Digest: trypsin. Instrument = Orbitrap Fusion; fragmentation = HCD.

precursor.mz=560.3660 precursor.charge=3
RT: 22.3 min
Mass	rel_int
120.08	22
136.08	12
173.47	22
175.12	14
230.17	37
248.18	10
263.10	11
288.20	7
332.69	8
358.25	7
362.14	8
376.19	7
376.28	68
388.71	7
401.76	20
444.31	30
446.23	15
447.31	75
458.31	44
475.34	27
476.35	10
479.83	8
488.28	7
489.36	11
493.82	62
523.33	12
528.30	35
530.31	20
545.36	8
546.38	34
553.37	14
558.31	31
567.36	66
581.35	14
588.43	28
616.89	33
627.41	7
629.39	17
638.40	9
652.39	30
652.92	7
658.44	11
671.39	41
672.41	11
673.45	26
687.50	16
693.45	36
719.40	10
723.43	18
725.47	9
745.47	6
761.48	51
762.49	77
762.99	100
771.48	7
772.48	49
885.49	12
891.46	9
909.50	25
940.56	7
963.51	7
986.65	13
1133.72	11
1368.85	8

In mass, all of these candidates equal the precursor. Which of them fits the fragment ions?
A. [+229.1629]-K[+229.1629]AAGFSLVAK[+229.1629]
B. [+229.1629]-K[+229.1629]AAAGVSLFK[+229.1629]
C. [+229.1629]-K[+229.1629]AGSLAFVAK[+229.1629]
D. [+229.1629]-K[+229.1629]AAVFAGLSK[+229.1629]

The peptide is [+229.1629]-K[+229.1629]AGSLAFVAK[+229.1629] (C).

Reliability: confident
Ion assignments: [(120.08, "imm. F"), (230.17, "whole tag"), (358.25, "b3²⁺"), (376.28, "y1"), (401.76, "b4²⁺"), (447.31, "y2"), (458.31, "b5²⁺"), (493.82, "b6²⁺"), (546.38, "y3"), (567.36, "b7²⁺"), (616.89, "b8²⁺"), (687.50, "a3"), (693.45, "y4"), (986.65, "b6"), (1133.72, "b7")]